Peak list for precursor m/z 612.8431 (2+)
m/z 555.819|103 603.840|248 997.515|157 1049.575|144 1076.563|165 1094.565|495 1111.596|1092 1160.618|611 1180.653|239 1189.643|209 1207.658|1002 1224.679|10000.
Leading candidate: LPSSTGRRHTL [0.60]
Precursor neutral mass: 1223.672 Da
Ion assignments:
precursor: 1224.679
y10: 1111.596
y10-NH3: 1094.565
precursor-H2O++: 603.840
b10-NH3: 1076.563
y9-NH3: 997.515

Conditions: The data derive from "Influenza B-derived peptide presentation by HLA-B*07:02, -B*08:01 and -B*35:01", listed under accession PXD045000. Taxon: Homo sapiens. Protease digestion: not performed. Spectra from Q Exactive.